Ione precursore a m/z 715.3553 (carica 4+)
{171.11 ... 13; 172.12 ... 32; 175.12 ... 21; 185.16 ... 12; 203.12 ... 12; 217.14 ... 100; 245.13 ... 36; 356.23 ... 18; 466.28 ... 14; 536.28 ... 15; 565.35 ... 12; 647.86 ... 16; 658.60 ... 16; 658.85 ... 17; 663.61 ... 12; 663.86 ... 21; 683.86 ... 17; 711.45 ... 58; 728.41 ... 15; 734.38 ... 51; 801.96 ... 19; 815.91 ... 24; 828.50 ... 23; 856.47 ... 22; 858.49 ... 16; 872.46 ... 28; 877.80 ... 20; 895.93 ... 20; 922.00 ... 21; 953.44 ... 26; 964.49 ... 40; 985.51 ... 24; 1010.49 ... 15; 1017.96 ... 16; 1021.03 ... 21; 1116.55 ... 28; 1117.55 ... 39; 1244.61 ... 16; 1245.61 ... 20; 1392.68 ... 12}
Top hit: MLVATTHLGSENVNFQMEQYVYKR
Assignment confidence: fairly confident
Modified residues: none
Calculated mass: 2857.3891 Da
Mass error: +1.0 ppm
Explained intensity: 36%
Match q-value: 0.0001
Order not shown by the fragments: M1-L2, V3-F15, Y22-K23
Ions assigned: y1 at 175.12, y3 at 466.28, y4 at 565.35, y5 at 728.41, y6 at 856.47, y7 at 985.51, y8 at 1116.55, y9 at 1244.61, b2 at 245.13, a2 at 217.14, y8 iso1 at 1117.55, y9 iso1 at 1245.61

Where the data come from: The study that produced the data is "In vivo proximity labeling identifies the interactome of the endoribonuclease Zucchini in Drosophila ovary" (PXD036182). Sample from Drosophila melanogaster. Sample conditions: material: ovary; genotype: transgenic Zucchini-TurboID; treatment: bait: Zucchini-TurboID; extract: streptavidin-enriched biotinylated peptides. Peptides were generated by digestion with trypsin. Note that the data were acquired on Orbitrap Eclipse with HCD fragmentation.